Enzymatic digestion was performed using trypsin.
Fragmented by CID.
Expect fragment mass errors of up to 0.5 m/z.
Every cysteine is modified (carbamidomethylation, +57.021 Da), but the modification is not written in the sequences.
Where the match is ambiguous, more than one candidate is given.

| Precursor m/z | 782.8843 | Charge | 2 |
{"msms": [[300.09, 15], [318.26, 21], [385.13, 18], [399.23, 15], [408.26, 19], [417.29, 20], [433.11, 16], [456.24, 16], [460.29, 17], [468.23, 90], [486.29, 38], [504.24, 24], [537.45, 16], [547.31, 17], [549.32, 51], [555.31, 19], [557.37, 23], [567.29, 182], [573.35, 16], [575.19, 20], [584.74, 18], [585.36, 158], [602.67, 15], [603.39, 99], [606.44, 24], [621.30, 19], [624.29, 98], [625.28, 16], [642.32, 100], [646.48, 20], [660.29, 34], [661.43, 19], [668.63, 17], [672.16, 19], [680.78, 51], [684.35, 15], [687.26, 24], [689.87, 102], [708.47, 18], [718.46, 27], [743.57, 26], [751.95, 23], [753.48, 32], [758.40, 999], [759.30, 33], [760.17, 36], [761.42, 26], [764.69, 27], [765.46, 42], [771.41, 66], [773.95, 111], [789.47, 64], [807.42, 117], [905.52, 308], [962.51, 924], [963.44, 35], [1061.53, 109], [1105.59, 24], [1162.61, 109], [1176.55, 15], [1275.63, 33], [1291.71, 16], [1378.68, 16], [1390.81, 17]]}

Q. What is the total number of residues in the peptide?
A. It has 15 residues.

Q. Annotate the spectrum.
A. 460.29: y4; 547.31: y5 +S; 758.40: y7 +PN; 905.52: y8 +F; 962.51: y9 +G; 1061.53: y10 +V; 1162.61: y11 +T; 689.87: y13^2 +SE; 504.24: b5; 603.39: b6 +V; 660.29: b7 +G; 807.42: b8 +F; 1105.59: b11 +PNS; 1176.55: b12 +A; 1275.63: b13 +V; 486.29: b5-H2O; 585.36: b6-H2O; 642.32: b7-H2O; 789.47: b8-H2O; 575.19: a6; 773.95: precursor-H2O^2; 759.30: y7+i; 963.44: y9+i

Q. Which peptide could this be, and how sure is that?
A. SVSETVGFPNSAVDR
Probability correct: 99%